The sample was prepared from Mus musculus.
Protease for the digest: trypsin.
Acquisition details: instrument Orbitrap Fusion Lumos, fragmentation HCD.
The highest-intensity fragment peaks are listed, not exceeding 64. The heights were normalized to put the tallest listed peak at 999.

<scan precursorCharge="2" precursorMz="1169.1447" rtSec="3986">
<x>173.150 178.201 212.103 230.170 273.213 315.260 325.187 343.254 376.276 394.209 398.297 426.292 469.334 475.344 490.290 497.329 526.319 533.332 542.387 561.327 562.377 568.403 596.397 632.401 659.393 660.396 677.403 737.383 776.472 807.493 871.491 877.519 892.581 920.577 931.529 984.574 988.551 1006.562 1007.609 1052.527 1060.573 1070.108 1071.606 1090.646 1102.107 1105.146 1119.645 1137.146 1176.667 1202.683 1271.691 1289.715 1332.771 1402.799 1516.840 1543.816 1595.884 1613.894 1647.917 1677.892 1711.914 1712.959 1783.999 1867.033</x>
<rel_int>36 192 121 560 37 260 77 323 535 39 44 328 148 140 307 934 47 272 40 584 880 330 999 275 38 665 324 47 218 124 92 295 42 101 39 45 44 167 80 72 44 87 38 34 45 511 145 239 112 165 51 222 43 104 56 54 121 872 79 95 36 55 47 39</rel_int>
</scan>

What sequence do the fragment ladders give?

The precursor, m/z 1169.1447 with charge state 2+, has neutral mass 2336.275 Da.

y ladder (C-terminus first), start = water + proton (19.018):
y1 376.276: +357.258 = K(+229.16)
y2 475.344: +99.068 = V
y3 562.377: +87.033 = S
y4 677.403: +115.026 = D
y5 776.472: +99.069 = V
y6 877.519: +101.047 = T
y7 1006.562: +129.043 = E
y8 1119.645: +113.083 = L/I
y 1677.892: +558.247 = a stretch of undetermined residues
From the final y ion to the whole peptide (MH+): 659.39 = a stretch of undetermined residues

The b ions, taken from the N-terminus, build up from a proton (1.007):
b1 343.254: +342.247 = L/I with the terminal +229.16
b2 490.290: +147.036 = M(+15.99)
b3 561.327: +71.037 = A
b4 660.396: +99.069 = V
b6 871.491: +211.095 = a gap that could be N + P
b7 984.574: +113.083 = L/I
b8 1071.606: +87.032 = S

Given the precursor mass, the b ion at 1071.606 and the y ion at 1119.645 break bonds that are 147.04 apart: M(+15.99)

From these steps alone: [TMT6plex]-LM[Oxidation]AV[211.095 Da]LSM[Oxidation]LETVDSVK[TMT6plex]. L is written for L/I.

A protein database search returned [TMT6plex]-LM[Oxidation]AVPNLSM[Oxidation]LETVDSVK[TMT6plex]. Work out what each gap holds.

211.095: PN, 211.096 by calculation
Calculated mass 2336.274 Da; observed 2336.275 Da.

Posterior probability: 99%
Fragment annotation:
| m/z | ion |
|---|---|
| 376.276 | y1 |
| 475.344 | y2 |
| 562.377 | y3 |
| 677.403 | y4 |
| 776.472 | y5 |
| 877.519 | y6 |
| 1006.562 | y7 |
| 1119.645 | y8 |
| 1677.892 | y13 |
| 343.254 | b1 |
| 490.290 | b2 |
| 561.327 | b3 |
| 660.396 | b4 |
| 871.491 | b6 |
| 984.574 | b7 |
| 1071.606 | b8 |
| 659.393 | y4-H2O |
| 988.551 | y7-H2O |
| 1202.683 | y9-CH4SO |
| 1289.715 | y10-CH4SO |
| 1402.799 | y11-CH4SO |
| 1516.840 | y12-CH4SO |
| 1613.894 | y13-CH4SO |
| 1712.959 | y14-CH4SO |
| 1783.999 | y15-CH4SO |
| 426.292 | b2-CH4SO |
| 497.329 | b3-CH4SO |
| 596.397 | b4-CH4SO |
| 807.493 | b6-CH4SO |
| 920.577 | b7-CH4SO |
| 1007.609 | b8-CH4SO |
| 1543.816 | b12-H2O |
| 1711.914 | b14-CH4SO |
| 315.260 | a1 |
| 533.332 | a3 |
| 632.401 | a4 |
| 1137.146 | parent-CH4SO²⁺ |
| 212.103 | internal PN |
| 325.187 | internal PNL |
| 230.170 | whole tag |